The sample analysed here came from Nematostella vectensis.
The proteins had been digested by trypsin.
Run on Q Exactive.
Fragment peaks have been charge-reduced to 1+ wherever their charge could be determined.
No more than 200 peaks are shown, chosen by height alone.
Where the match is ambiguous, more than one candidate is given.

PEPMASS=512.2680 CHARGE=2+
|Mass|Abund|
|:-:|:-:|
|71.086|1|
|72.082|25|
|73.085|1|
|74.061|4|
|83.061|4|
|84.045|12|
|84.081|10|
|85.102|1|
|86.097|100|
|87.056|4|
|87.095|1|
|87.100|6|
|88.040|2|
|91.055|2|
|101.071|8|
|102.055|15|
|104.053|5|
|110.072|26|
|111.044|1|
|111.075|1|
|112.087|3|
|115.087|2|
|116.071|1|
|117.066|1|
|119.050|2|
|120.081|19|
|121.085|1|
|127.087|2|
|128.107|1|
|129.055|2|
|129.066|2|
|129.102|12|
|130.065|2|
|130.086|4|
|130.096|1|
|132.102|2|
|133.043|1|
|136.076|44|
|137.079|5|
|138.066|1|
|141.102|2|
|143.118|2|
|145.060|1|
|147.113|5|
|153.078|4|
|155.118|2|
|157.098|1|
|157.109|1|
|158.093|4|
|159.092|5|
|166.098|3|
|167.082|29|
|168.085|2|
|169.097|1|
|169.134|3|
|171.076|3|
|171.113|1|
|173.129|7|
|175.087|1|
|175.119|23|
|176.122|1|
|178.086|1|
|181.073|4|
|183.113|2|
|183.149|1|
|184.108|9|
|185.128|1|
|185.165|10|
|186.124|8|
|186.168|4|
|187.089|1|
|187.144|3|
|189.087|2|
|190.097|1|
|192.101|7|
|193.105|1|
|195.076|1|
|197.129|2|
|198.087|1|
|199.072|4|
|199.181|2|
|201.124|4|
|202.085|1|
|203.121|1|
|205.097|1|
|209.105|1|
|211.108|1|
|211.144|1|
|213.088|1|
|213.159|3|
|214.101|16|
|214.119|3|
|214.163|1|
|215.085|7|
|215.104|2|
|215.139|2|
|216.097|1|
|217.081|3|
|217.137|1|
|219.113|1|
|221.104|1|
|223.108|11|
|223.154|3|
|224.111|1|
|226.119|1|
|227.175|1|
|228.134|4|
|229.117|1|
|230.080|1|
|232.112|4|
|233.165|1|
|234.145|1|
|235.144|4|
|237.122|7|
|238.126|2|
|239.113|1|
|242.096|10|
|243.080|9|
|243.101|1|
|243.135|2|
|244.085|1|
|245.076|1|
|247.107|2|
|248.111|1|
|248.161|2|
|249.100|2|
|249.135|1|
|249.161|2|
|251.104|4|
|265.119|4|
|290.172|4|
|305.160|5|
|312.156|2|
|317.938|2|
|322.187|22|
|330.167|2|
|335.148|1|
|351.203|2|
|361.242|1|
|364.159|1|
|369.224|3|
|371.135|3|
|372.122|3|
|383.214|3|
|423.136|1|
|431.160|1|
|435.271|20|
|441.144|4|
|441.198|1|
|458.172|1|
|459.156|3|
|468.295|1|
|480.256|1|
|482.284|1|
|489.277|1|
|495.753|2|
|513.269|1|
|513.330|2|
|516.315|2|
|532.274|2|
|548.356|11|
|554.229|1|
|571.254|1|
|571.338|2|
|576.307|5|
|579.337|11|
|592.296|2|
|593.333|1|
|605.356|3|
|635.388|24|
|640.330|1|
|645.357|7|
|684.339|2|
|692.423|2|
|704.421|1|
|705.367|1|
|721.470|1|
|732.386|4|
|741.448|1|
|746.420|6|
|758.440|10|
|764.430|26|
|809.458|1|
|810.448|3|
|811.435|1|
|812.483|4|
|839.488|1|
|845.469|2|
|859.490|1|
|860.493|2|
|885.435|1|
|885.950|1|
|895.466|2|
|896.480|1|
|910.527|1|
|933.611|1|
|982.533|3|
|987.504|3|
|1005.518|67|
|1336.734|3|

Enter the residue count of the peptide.
Peptide length = 8 residues.

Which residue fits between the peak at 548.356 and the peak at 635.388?
A gap of 87.032 fits serine (S), residue mass 87.032.

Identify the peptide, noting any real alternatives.
QMESLIFR
Match probability: 0.99

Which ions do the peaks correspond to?
  84.05 Imm-E-H2O
  86.10 Imm-L/I
  87.10 Imm-L/I M+1
  101.07 a1
  102.06 Imm-E
  104.05 Imm-M
  112.09 Imm-R-NH3
  120.08 Imm-F
  121.09 Imm-F M+1
  157.11 y1-H2O
  158.09 y1-NH3
  175.12 y1
  176.12 y1 M+1
  232.11 a2
  242.10 b2-H2O
  243.08 b2-NH3
  243.10 b2-H2O M+1
  244.09 b2-NH3 M+1
  305.16 y2-NH3
  312.16 ESL-H2O internal
  322.19 y2
  330.17 ESL internal
  371.14 b3-H2O
  372.12 b3-NH3
  435.27 y3
  458.17 b4-H2O
  459.16 b4-NH3
  548.36 y4
  571.25 b5-H2O
  635.39 y5
  684.34 b6-H2O
  746.42 y6-H2O
  764.43 y6
  895.47 y7

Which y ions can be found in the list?
y1, y2, y3, y4, y5, y6 and y7.

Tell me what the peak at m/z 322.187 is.
At m/z 322.187 the ion is y2, which denotes the last 2 residues (FR), charge 1+.

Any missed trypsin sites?
It has none.

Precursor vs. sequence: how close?
A theoretical m/z of 512.2682 puts the error at -0.4 ppm.